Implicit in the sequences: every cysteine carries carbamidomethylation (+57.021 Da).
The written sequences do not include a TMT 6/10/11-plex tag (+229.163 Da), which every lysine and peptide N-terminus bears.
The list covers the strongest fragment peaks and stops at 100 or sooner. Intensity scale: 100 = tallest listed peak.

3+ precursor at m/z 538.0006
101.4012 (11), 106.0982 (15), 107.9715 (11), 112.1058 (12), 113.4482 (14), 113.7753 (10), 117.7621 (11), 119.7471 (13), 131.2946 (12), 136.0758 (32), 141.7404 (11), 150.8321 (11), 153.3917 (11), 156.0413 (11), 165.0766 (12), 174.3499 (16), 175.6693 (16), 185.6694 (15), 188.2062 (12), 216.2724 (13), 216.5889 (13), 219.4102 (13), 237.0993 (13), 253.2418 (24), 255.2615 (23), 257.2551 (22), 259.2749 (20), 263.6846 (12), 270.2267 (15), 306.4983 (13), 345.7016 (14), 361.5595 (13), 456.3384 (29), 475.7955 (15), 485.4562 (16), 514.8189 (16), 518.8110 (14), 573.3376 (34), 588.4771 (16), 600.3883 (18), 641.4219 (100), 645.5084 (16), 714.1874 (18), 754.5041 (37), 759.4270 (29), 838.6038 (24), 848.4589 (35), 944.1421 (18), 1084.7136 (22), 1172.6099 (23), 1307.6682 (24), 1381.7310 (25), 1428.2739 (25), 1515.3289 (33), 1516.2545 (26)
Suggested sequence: LLANIVYGYK, very likely
Explained intensity: 21%
Bond coverage: 4 of 9
From protein: Proteasome subunit beta (MGAL_10B088456, A0A8B6FB32)
Protein positions: 150-159
Residues whose order the peaks leave open: L1-L2, A3-N4, Y7-K10
Fragment matches:
* 641.4219 = b4
* 754.5041 = b5
* 136.0758 = imm(Y)
* 759.4270 = y4
* 456.3384 = b2

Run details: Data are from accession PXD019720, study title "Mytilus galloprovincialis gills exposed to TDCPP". Organism: Mytilus galloprovincialis. The sample was digested using trypsin. Instrument | LTQ Orbitrap Elite.